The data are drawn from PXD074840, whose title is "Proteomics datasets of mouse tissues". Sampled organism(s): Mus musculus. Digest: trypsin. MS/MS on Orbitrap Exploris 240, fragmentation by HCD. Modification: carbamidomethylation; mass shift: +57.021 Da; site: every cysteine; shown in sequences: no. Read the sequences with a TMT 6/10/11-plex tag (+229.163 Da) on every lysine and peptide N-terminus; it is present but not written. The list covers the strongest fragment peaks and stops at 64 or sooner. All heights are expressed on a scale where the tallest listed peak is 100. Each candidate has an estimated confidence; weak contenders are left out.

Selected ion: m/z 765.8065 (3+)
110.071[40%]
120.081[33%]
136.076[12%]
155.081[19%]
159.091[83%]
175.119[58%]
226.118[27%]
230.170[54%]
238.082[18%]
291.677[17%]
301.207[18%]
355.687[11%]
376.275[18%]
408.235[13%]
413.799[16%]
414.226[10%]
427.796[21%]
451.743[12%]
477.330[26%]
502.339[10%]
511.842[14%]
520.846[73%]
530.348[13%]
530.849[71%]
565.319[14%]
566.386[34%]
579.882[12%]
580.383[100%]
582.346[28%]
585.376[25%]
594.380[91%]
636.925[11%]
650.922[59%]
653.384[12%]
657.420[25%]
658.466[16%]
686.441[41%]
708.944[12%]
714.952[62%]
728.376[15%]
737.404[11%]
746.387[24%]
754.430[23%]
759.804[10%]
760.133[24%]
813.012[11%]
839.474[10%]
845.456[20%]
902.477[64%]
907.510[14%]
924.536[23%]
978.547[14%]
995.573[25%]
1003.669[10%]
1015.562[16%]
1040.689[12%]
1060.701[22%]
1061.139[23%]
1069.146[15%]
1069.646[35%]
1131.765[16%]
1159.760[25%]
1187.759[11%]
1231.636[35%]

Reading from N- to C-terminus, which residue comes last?
Arginine [R].

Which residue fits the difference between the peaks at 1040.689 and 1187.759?
A residue mass of 147.068, that of phenylalanine (F), matches the observed gap of 147.070.

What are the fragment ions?
y1 +R (175.119), y5 (582.346), y5 2+ (291.677), y6 +A (653.384), y7 +T (754.430), y9 +GI (924.536), y10 +A (995.573), b1 +A (301.207), b2 +K (658.466), b4 2+ +PV (427.796), b5 2+ +V (477.330), b6 +S (1040.689), b6 2+ (520.846), b7 +F (1187.759), b7 2+ (594.380), b8 2+ +I (650.922), b9 2+ +A (686.441), b10 2+ +G (714.952), y5-NH3 (565.319), y7-NH3 (737.404), y9-NH3 (907.510), y10-NH3 (978.547), b6-H2O 2+ (511.842), b7-H2O 2+ (585.376), b12-H2O 2+ (813.012), a7 (1159.760), precursor-H2O 3+ (759.804), precursor-NH3 3+ (760.133), internal PG (155.081), internal PPGR (408.235), immonium F (120.081), tag ion (230.170)

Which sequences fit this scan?
AKPVVSFIAGITAPPGRR - 99%

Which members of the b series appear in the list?
b1, b2, b4, b5, b6, b7, b8, b9 and b10.

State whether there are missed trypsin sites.
The number of missed sites is 1: after R17.